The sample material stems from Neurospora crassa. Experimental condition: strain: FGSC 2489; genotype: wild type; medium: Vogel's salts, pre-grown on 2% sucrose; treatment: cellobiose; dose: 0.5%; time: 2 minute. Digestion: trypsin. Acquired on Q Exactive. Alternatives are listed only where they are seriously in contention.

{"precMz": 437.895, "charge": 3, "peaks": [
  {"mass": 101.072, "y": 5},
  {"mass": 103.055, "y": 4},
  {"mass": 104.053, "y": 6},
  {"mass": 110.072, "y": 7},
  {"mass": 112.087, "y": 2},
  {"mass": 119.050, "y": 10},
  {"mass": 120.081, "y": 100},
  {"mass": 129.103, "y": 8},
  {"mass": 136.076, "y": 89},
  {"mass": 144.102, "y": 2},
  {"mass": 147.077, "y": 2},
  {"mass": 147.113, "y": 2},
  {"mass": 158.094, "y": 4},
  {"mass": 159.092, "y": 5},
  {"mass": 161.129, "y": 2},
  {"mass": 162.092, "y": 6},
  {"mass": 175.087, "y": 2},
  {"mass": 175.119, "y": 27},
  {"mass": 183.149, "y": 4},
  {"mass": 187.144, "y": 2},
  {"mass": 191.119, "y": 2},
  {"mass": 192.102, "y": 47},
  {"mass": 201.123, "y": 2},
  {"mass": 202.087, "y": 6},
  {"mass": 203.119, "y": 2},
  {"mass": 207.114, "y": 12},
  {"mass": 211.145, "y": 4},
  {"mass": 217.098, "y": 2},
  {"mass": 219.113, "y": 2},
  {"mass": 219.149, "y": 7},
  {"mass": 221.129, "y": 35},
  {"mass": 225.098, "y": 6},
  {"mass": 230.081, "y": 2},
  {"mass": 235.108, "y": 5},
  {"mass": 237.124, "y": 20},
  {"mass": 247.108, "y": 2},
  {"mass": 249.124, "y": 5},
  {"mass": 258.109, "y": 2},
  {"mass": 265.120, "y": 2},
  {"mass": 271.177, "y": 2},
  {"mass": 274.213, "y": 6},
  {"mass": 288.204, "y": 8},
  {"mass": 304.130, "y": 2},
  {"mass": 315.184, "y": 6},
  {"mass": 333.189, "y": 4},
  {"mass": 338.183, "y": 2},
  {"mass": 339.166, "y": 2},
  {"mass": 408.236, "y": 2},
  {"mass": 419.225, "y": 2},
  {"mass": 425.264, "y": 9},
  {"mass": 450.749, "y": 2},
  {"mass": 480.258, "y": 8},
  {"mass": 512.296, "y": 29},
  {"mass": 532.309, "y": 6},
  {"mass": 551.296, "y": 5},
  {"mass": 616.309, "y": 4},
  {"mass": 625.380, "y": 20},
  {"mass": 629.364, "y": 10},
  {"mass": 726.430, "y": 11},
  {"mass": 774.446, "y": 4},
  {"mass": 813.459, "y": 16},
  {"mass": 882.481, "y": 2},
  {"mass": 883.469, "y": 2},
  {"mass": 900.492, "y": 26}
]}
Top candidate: YTFSSTLSHLR
Estimated probability: 0.99
PTMs: none
Share of listed intensity explained: 70%
Source protein: DNA-directed RNA polymerase subunit beta (NCU05120, Q7RYF4)
Position in protein: 539-549
Neutral mass: 1310.663 Da
Order not shown by the fragments: Y1-T2
Matched peaks:
imm F	120.081
imm Y	136.076
int(TF-28)	221.129
y4	512.296
y1	175.119
y8	900.492
a2	237.124
y5	625.380
y7	813.459
int(FS-28)	207.114
y6	726.430
y3	425.264
y2	288.204
imm H	110.072
int(SH)	225.098
int(FS)	235.108
int(TF)	249.124
y1-17	158.094
y8^2	450.749
int(FS-18)	217.098
int(LSH)	338.183
b2	265.120
int(LS)	201.123
y3-17	408.236
y8-17	883.469
imm R-17	112.087
b2-18	247.108
y8-18	882.481
y2-17	271.177